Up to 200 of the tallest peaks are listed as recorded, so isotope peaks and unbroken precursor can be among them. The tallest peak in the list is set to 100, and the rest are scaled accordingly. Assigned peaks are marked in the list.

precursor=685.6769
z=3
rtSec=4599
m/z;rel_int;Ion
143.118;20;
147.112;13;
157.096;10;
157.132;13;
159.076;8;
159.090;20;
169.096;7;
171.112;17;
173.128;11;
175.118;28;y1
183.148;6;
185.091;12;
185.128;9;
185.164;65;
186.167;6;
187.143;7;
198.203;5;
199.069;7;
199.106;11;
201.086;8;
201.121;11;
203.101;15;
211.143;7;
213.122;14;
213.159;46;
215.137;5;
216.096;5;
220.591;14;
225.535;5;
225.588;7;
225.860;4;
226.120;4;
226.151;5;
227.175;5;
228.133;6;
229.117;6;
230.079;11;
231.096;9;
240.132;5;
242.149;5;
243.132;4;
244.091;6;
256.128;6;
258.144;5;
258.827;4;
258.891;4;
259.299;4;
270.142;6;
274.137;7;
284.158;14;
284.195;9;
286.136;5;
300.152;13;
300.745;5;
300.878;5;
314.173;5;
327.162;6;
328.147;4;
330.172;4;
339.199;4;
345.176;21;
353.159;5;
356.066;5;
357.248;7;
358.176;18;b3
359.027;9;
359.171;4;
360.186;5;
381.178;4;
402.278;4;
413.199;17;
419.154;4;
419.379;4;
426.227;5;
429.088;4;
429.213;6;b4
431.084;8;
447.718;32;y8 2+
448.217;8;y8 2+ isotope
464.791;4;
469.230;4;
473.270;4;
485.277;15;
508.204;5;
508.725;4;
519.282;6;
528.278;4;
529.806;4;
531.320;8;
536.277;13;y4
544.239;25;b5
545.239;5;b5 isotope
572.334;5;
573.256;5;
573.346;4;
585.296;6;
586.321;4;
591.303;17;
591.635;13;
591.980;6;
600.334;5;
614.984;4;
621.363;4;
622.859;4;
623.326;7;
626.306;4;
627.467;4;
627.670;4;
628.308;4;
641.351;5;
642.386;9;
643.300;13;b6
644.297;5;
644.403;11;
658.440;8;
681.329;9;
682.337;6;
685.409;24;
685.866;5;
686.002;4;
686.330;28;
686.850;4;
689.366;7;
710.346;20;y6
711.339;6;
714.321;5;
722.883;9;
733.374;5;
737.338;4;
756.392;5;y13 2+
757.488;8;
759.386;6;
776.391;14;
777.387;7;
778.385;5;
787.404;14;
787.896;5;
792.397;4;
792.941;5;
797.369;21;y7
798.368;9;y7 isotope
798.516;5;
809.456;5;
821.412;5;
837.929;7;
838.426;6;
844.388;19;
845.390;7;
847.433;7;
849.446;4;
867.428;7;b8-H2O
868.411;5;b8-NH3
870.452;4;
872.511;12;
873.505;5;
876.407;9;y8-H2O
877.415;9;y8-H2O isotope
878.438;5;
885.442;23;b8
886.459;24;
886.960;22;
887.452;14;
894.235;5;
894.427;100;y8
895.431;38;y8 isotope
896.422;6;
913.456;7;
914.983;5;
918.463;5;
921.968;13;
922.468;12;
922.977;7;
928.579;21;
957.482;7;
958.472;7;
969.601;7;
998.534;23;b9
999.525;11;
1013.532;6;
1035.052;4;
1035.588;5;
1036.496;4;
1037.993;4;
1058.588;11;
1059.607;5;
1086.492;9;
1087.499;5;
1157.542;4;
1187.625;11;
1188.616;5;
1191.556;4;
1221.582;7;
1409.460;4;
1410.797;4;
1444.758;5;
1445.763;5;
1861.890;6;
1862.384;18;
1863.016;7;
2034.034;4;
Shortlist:
- [Gln->pyro-Glu]-QFVADVKNLYPSSSPYTR [0.99]
Modifications: cyclisation to pyroglutamate on the N-terminus
Molecular formula: C94H139N23O29
Precursor error: -1.0 ppm
Intensity explained: 22%
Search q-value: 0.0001
From protein: Protein SGT1 homolog (SUGT1, Q9Y2Z0)
Species: Homo sapiens
Observed mass: 2054.009 Da
Likely also present: LVAPTEGSLEWDILEVKR/3 at m/z 685.71, with b2 213.159, b3 284.195, y4 531.320, y5 644.403, y6 757.488, y7 872.511

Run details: Biological source: Homo sapiens. Sample details: strain: HEK293; material: cell lysate; extract: GFP-Trap affinity pull-down. The proteins underwent trypsin digestion. MS/MS on Q Exactive HF-X, fragmentation by HCD.